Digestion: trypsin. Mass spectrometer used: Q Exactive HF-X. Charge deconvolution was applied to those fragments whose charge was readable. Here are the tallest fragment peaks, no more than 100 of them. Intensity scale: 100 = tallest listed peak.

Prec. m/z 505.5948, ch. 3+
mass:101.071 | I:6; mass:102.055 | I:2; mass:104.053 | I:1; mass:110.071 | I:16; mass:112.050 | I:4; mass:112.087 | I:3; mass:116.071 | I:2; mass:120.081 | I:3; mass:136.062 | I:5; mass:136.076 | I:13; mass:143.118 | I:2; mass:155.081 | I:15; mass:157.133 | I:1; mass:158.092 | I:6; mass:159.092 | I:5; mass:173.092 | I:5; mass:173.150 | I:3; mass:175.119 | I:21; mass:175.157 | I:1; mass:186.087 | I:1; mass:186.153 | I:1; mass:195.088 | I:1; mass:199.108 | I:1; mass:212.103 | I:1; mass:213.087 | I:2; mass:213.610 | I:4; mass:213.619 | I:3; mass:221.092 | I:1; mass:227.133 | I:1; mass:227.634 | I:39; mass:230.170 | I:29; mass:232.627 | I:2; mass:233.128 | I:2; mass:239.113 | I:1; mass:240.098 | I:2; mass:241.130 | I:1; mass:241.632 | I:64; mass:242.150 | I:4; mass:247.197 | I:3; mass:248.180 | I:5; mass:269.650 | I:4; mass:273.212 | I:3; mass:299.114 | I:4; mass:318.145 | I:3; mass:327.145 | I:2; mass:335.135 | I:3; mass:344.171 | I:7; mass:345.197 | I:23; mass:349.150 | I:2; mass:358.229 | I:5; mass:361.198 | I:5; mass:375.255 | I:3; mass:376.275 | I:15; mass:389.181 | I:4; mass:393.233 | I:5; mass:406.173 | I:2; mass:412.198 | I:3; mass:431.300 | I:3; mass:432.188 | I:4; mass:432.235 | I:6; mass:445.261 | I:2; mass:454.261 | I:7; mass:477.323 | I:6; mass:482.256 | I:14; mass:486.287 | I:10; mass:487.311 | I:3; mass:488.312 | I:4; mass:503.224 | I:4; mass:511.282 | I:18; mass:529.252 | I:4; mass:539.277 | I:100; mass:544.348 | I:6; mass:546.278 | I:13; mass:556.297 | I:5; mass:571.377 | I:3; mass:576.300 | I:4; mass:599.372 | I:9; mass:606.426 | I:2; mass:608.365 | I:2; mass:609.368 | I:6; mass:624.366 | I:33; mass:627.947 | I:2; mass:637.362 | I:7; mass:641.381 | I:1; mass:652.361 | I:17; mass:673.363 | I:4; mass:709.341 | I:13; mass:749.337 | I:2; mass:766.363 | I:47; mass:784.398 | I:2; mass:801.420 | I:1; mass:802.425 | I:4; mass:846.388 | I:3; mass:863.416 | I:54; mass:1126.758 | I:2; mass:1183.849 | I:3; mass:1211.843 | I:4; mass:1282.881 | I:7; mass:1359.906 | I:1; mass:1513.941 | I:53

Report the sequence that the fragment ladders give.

The 3+ precursor ion, m/z 505.5948, has neutral mass 1513.763 Da.

y ions in order from the C-terminus, measured from water plus a proton (19.018):
y1 175.119: +156.101 = R
y2 361.198: +186.079 = W
y3 432.235: +71.037 = A
y4 546.278: +114.043 = N
y5 709.341: +163.063 = Y
y6 766.363: +57.022 = G
y7 863.416: +97.053 = P
MH+ minus the last y ion: 651.35 = a gap that this step does not resolve

The b series goes from the N-terminus, and its starting value is a proton (1.007):
b1 345.197: +344.190 = D with the terminal +229.16
b2 482.256: +137.059 = H
b3 539.277: +57.021 = G
b4 652.361: +113.084 = L/I

Match: [+229.1629]-DHGLPGYNAWR, calculated mass 1513.763 Da. Note that the steps do not separate L from I.

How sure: 99%
Annotated peaks:
H immonium 110.07
R-17 immonium 112.09
Y immonium 136.08
int PG 155.08
y1-17 158.09
W immonium 159.09
y1 175.12
int NA 186.09
int HG 195.09
int GY 221.09
whole tag 230.17
b2-18^2 232.63
b2^2 241.63
int PGY 318.15
int GYN 335.14
y2-17 344.17
b1 345.20
int YNA 349.15
y2 361.20
int GYNA 406.17
int PGYN 432.19
y3 432.24
a2 454.26
b2 482.26
int PGYNA 503.22
a3 511.28
y4-17 529.25
b3 539.28
y4 546.28
a4 624.37
b4 652.36
y5 709.34
y6-17 749.34
y6 766.36
y7-17 846.39
y7 863.42